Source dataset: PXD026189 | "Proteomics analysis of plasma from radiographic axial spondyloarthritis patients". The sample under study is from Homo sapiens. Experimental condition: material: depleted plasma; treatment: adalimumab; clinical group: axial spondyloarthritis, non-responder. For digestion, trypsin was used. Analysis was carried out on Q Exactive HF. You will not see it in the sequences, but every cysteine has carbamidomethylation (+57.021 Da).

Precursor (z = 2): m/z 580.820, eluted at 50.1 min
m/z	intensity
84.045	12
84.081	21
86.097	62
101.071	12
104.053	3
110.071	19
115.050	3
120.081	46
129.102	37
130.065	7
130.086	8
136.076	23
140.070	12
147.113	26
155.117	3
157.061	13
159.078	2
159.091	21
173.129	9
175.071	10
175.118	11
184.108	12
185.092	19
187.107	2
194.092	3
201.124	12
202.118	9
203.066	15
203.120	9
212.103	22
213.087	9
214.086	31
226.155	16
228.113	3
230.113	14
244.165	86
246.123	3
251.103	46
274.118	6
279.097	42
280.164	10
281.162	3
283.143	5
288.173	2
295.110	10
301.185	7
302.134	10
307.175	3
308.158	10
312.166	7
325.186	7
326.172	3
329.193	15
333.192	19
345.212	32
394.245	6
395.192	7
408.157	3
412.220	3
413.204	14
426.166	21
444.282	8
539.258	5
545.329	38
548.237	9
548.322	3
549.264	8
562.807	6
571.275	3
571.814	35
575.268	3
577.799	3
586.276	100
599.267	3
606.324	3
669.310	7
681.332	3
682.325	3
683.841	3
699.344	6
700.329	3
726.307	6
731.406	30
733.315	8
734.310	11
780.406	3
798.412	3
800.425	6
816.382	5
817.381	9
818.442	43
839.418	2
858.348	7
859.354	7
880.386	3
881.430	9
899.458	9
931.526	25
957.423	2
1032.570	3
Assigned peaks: y1 147.113, y2 244.165, y3 345.212, y4 444.282, y5 545.329, y6 731.406, y7 818.442, y8 931.526, y9 1032.570, b2 230.113, y1-H2O 129.102, y1-NH3 130.086, y2-H2O 226.155, y7-H2O 800.425, b2-H2O 212.103, b2-NH3 213.087, b3-H2O 325.186, b3-NH3 326.172, b4-H2O 412.220, b4-NH3 413.204, b6-H2O 699.344, b6-NH3 700.329, b7-H2O 798.412, b8-H2O 899.458, a1 101.071, a2 202.118, prec-H2O++ 571.814, imm. Q-NH3 84.045, imm. K-NH3 84.081, imm. L/I 86.097, imm. W 159.091
Interpretation: QTLSWTVTPK (99%)
PTMs: none; Formula: C53H85N13O16; Theoretical neutral mass: 1159.6237 Da; Intensity explained: 46%; Source protein: Pregnancy zone protein (PZP, P20742); Organism: Homo sapiens; Order not fixed by the main ion series: none
Probably mixed in: DYFM[Oxidation]PCPGR (2+), giving y1 175.118, b2 279.097, y3 329.193, b3 426.166, y5 586.276, y6 733.315, y7 880.386